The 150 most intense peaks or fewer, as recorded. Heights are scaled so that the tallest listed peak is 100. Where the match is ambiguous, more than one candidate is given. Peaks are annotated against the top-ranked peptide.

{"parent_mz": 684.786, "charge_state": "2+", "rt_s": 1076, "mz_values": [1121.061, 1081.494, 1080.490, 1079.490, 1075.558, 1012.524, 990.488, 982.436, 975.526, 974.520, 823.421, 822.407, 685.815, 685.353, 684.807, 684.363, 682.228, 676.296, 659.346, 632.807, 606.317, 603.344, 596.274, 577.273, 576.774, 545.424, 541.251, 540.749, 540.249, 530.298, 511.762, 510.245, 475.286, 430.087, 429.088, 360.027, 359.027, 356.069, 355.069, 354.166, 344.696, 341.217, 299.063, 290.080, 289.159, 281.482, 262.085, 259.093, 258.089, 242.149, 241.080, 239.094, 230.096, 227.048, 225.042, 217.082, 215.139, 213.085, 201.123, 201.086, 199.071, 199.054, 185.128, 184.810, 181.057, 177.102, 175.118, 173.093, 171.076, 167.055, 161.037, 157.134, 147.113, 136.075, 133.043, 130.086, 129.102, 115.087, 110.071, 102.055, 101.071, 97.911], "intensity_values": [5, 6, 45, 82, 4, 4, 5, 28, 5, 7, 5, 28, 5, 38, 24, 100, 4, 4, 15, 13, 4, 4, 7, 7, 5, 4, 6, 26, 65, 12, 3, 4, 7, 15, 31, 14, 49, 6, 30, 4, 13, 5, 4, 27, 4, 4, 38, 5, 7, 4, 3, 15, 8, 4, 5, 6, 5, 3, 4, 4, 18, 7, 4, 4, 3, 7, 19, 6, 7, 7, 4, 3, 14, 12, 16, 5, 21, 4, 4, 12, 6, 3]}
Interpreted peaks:
y1	175.118
y2	289.159
y4	530.298
y5	659.346
y6	822.407
y7	982.436
y8	1079.490
y8 2+	540.249
b2	290.080
a1	133.043
a2	262.085
int PC[Carbamidomethyl]-CO	230.096
int QL	242.149
int PC[Carbamidomethyl]	258.089
Q immonium	101.071
E immonium	102.055
Y immonium	136.075
y8 2+ isotope	540.749
y8 2+ 2nd isotope	541.251
y8 isotope	1080.490
y8 2nd isotope	1081.494
Match: C[Carbamidomethyl]EPC[Carbamidomethyl]YEQLNR
Certainty: 99%
Chemical formula: C55H85N17O20S2
Theoretical neutral mass: 1367.5598 Da
Share of listed intensity explained: 43%
Bond coverage: 7 of 9
From protein: Hepatocyte growth factor-regulated tyrosine kinase substrate (HGS, O14964)

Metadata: Derived from Homo sapiens. Sample conditions: run type: fraction series; strain: Hep3B; material: cells; health: hepatocellular carcinoma; method: Q Exactive, data-dependent LC-MS/MS; fraction: fraction 18. Fragmentation was carried out by HCD.